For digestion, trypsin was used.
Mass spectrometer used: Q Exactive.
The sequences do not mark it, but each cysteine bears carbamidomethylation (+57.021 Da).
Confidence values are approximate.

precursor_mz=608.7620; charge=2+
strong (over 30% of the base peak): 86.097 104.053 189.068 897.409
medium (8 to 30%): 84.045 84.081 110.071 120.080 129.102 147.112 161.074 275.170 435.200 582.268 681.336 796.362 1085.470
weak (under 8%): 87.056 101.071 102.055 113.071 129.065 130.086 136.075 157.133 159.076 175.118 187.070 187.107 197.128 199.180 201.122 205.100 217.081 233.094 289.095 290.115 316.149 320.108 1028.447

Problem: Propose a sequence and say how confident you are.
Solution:
- MGMTDVFCGAK, very strong, 99%

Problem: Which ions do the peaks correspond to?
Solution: immonium K-NH3 84.081 | internal GA-CO 101.071 | immonium M 104.053 | immonium F 120.080 | internal GA 129.065 | y1-H2O 129.102 | y1-NH3 130.086 | y1 147.112 | a2 161.074 | b2 189.068 | y2-NH3 201.122 | internal MT-CO 205.100 | internal TD 217.081 | internal MT 233.094 | y3 275.170 | internal CGA 289.095 | internal GMT 290.115 | internal TDV 316.149 | b3 320.108 | y4 435.200 | y5 582.268 | y6 681.336 | y7 796.362 | y8 897.409 | y9 1028.447 | y10 1085.470

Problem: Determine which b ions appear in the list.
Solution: b2 and b3.